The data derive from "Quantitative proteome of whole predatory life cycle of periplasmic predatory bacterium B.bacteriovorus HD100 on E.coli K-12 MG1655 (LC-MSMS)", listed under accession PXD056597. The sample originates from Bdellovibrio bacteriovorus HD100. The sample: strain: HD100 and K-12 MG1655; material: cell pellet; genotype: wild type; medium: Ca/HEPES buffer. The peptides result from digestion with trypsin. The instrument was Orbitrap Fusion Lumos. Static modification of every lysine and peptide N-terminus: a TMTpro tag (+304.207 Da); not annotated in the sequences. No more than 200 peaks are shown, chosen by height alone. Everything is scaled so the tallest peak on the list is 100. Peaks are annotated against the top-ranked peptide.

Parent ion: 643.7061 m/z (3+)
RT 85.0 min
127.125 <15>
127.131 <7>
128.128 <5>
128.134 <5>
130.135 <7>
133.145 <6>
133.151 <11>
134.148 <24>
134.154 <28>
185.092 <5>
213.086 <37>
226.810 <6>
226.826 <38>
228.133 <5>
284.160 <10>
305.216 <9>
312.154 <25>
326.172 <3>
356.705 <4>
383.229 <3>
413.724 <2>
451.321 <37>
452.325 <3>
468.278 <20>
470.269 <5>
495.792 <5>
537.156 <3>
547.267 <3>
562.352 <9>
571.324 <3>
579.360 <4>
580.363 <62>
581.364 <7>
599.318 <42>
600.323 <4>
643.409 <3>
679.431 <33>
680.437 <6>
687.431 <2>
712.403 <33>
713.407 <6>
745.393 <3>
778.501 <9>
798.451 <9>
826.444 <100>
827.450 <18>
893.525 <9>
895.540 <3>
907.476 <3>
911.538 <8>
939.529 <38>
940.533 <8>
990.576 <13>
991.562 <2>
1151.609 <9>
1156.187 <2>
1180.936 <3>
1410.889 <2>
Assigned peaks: 451.321 y1+ +K; 580.363 y2+ +E; 679.431 y3+ +V; 778.501 y4+ +V; 893.525 y5+ +D; 990.576 y6+ +P; 495.792 y6++; 468.278 b1+ +Y; 599.318 b2+ +M; 712.403 b3+ +L; 826.444 b4+ +N; 939.529 b5+ +L; 1151.609 b7+ +PD; 562.352 y2-H2O+; 571.324 a2+; 798.451 a4+; 911.538 a5+; 185.092 int PD-CO; 213.086 int PD; 228.133 int LN; 312.154 int PDV; 326.172 int LPD; 305.216 intact tag; 127.125 reporter ion; 127.131 reporter ion; 128.128 reporter ion; 128.134 reporter ion; 130.135 reporter ion; 133.145 reporter ion; 133.151 reporter ion; 134.148 reporter ion; 134.154 reporter ion; 452.325 y1+ M+1; 581.364 y2+ M+1; 600.323 b2+ M+1; 680.437 y3+ M+1; 713.407 b3+ M+1; 827.450 b4+ M+1; 940.533 b5+ M+1
What it could be:
1. YMLNLPDVVEK (confident, 99%)
PTMs: only the fixed ones; Formula: C76[13C]14H147N15[15N]4O24S; Calculated monoisotopic mass: 1928.0938 Da; Precursor error: +1.4 ppm; Explained intensity: 87%; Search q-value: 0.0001; Protein match: Chromosome partition protein Smc (smc, Q6MNS9); Protein positions: 961-971; Organism: Bdellovibrio bacteriovorus; Observed mass: 1928.096 Da